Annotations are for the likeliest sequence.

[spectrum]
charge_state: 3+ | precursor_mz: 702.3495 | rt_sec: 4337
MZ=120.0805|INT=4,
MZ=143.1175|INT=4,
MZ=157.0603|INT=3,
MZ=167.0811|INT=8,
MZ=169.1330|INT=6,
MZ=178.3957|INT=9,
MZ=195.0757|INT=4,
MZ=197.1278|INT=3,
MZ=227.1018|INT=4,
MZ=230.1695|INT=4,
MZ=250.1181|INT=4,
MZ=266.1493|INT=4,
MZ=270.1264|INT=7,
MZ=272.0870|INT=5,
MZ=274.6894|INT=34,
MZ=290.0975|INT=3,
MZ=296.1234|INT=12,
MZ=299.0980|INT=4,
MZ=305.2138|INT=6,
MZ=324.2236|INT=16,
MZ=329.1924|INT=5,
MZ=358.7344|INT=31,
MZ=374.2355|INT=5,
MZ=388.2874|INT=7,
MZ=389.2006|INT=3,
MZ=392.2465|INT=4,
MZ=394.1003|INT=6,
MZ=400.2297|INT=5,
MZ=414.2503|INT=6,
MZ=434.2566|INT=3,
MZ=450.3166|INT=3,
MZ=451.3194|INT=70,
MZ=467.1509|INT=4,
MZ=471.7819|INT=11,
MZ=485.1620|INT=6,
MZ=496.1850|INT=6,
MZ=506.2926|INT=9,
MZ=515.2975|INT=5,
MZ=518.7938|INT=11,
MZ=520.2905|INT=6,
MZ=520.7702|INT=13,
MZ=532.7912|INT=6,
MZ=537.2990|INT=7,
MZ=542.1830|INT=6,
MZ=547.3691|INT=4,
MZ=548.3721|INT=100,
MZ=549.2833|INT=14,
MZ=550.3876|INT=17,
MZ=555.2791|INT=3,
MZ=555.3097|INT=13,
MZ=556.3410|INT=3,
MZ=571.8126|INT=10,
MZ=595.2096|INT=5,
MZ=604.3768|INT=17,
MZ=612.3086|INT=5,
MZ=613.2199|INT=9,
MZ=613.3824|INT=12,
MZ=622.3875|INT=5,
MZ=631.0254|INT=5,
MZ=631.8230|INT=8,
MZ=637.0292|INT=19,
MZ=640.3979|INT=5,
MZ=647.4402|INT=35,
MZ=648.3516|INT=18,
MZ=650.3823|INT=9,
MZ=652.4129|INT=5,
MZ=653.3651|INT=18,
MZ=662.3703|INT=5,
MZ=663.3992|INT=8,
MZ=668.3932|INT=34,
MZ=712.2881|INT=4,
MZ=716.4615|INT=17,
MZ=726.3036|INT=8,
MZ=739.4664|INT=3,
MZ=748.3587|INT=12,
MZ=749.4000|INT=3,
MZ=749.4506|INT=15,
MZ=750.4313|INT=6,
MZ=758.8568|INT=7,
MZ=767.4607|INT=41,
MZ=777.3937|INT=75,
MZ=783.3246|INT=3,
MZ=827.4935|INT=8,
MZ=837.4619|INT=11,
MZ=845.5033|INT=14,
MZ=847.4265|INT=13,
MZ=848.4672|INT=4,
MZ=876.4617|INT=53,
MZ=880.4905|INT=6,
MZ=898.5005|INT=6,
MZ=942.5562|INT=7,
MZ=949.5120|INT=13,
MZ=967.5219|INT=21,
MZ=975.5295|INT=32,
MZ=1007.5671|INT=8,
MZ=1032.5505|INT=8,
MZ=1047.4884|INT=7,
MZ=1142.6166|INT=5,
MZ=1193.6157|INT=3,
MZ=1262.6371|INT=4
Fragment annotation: 451.3194 = y1 +K(tmtpro), 550.3876 = y2 +V, 647.4402 = y3 +P, 324.2236 = y3²⁺, 520.7702 = y6²⁺ +PES(ph), 392.2465 = b1 +(tmtpro)-S, 555.3097 = b2 +Y, 668.3932 = b3 +I, 767.4607 = b4 +V, 898.5005 = b5 +M, 716.4615 = y4-H3PO4, 358.7344 = y4-H3PO4²⁺, 845.5033 = y5-H3PO4, 942.5562 = y6-H3PO4, 471.7819 = y6-H3PO4²⁺, 555.2791 = y7-H3PO4²⁺, 537.2990 = b2-H2O, 650.3823 = b3-H2O, 749.4506 = b4-H2O, 880.4905 = b5-H2O, 967.5219 = b6-H3PO4, 1047.4884 = b6-H2O, 1193.6157 = b8-H3PO4, 640.3979 = a3, 739.4664 = a4, 394.1003 = internal S(ph)PE, 305.2138 = intact tag
Shortlist: {"(tmtpro)-SYIVMS(ph)PES(ph)PVK(tmtpro)": "99%"}
Mods: a TMTpro tag on the N-terminus, phosphorylation on S6, phosphorylation on S9 and a TMTpro tag on K12 | Calculated monoisotopic mass: 2104.0214 Da | Precursor mass error: +2.5 ppm | Intensity explained: 36% | Source protein: Zinc finger and BTB domain-containing protein 44 (ZBTB44, Q8NCP5) | Protein positions: 186-197 | Protein's organism: Homo sapiens | Order not shown by the fragments: P7-S9

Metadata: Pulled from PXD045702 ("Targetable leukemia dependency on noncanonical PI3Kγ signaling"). The sample was taken from Homo sapiens. Experimental condition: extract: phosphopeptide enrichment (Fe-NTA). Protease for the digest: trypsin. For these measurements the instrument was Orbitrap Fusion Lumos and fragmentation was done by HCD.